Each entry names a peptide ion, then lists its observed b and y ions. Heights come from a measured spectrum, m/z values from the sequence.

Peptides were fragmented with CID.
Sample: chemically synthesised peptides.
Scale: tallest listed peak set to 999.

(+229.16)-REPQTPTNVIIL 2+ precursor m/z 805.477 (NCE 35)
386.271	40	b1
515.314	70	b2
577.312	200	b8 2+
626.846	779	b9 2+
683.388	999	b10 2+
739.930	679	b11 2+
740.425	380	b4
769.482	20	y7
841.473	40	b5
1095.641	50	y10
1153.616	20	b8
1224.683	20	y11
1252.685	50	b9
1365.769	50	b10

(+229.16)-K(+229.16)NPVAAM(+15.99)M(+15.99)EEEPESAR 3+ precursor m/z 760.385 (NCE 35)
351.239	200	b2 2+
449.300	799	b4 2+
484.818	400	b5 2+
520.337	599	b6 2+
559.283	999	y5
593.855	400	b7 2+
688.326	400	y6
731.894	200	b9 2+
796.415	400	b10 2+
817.369	200	y7
860.936	999	b11 2+
946.411	200	y8
973.984	200	b13 2+

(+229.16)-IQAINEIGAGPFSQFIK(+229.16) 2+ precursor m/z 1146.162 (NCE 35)
343.254	110	b1
376.276	330	y1
471.313	390	b2
489.360	170	y2
542.350	450	b3
636.428	260	y3
655.434	460	b4
764.487	110	y4
769.477	320	b5
818.948	10	y13 2+
851.519	250	y5
898.520	999	b6
998.587	50	y6
1011.604	979	b7
1068.625	569	b8
1095.640	320	y7
1152.661	240	y8
1196.684	230	b10
1223.699	190	y9
1280.720	839	y10
1293.736	10	b11
1393.804	240	y11
1440.805	50	b12
1522.847	80	y12
1527.837	20	b13
1636.890	140	y13
1655.895	20	b14
1749.974	40	y14
1802.964	40	b15
1821.011	20	y15
1916.048	40	b16
1949.069	10	y16

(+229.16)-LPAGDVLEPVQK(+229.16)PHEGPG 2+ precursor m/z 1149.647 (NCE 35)
343.254	120	b1
359.156	10	y4
440.307	40	b2
496.215	50	y5
511.344	40	b3
568.366	50	b4
593.268	230	y6
637.856	20	y10 2+
683.393	569	b5
702.378	20	y11 2+
758.920	20	y12 2+
782.461	240	b6
808.454	60	y13 2+
853.516	290	b12 2+
865.967	10	y14 2+
894.478	50	y15 2+
895.545	270	b7
902.043	30	b13 2+
929.997	20	y16 2+
950.526	140	y7
970.572	380	b14 2+
978.523	609	y17 2+
1024.588	789	b8
1035.093	959	b15 2+
1063.604	509	b16 2+
1078.584	100	y8
1112.130	180	b17 2+
1121.640	50	b9
1177.653	20	y9
1220.709	100	b10
1274.705	999	y10
1348.767	90	b11
1403.748	180	y11
1516.832	130	y12
1615.901	280	y13
1706.025	240	b12
1730.927	20	y14
1787.949	30	y15
1858.986	10	y16
1956.039	310	y17

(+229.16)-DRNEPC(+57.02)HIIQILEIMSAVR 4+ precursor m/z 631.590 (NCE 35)
274.187	20	y2
338.694	10	y6 2+
345.224	60	y3
372.696	10	b4 2+
417.875	20	b8 3+
432.257	200	y4
455.570	30	b9 3+
459.758	20	y8 2+
498.256	559	b10 3+
516.299	10	y9 2+
535.951	709	b11 3+
563.297	260	y5
569.767	90	b7 2+
573.645	300	b12 3+
580.329	30	y10 2+
616.659	999	b13 3+
654.354	430	b14 3+
676.381	190	y6
682.851	210	b9 2+
698.034	120	b15 3+
727.054	140	y18 3+
746.880	300	b10 2+
750.724	30	b17 3+
783.747	40	b18 3+
803.422	260	b11 2+
805.424	270	y7
859.964	100	b12 2+
918.508	100	y8
924.485	250	b13 2+
981.027	50	b14 2+
1031.592	30	y9
1159.650	10	y10

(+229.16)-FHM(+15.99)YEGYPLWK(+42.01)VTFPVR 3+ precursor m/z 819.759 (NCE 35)
331.170	70	b3 2+
371.240	340	y3
377.239	30	b1
412.702	50	b4 2+
444.769	40	y7 2+
477.223	190	b5 2+
505.734	470	b6 2+
514.298	80	b2
518.309	609	y4
537.808	170	y8 2+
587.265	589	b7 2+
619.356	559	y5
635.792	260	b8 2+
642.877	999	y10 2+
661.333	50	b3
692.334	460	b9 2+
718.425	539	y6
724.408	80	y11 2+
752.919	50	y12 2+
785.374	310	b10 2+
824.396	20	b4
870.426	969	b11 2+
888.530	500	y7
898.972	20	y14 2+
919.961	769	b12 2+
953.439	60	b5
970.484	649	b13 2+
972.490	30	y15 2+
1010.460	70	b6
1041.019	50	y16 2+
1044.019	170	b14 2+
1074.609	310	y8
1092.545	20	b15 2+
1142.079	130	b16 2+
1173.524	639	b7
1187.693	80	y9
1284.746	450	y10
1383.661	100	b9
1504.831	30	y12
1569.740	30	b10

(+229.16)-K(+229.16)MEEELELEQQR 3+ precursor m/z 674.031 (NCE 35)
294.218	50	b1 2+
303.178	20	y2
359.738	50	b2 2+
424.259	340	b3 2+
431.236	200	y3
488.781	230	b4 2+
553.302	999	b5 2+
560.279	110	y4
587.428	50	b1
609.844	310	b6 2+
651.812	10	y10 2+
674.365	120	b7 2+
717.332	30	y11 2+
718.469	20	b2
730.907	480	b8 2+
795.428	639	b9 2+
802.405	170	y6
847.511	20	b3
859.458	190	b10 2+
915.489	220	y7
923.487	190	b11 2+
976.554	20	b4
1044.532	100	y8
1105.596	40	b5
1173.575	90	y9
1218.680	20	b6
1302.617	30	y10
1347.723	30	b7
1433.658	50	y11

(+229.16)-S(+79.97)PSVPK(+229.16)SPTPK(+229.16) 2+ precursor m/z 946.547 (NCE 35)
376.276	30	y1
397.169	220	b1
473.328	280	y2
574.376	20	y3
606.889	80	y7 2+
656.424	30	y8 2+
671.429	180	y4
680.322	70	b4
710.386	10	b9 2+
748.466	430	y10 2+
758.461	140	y5
1115.719	10	y6
1134.632	50	b6
1212.772	999	y7
1311.840	70	y8
1398.872	10	y9
1419.765	20	b9
1495.925	290	y10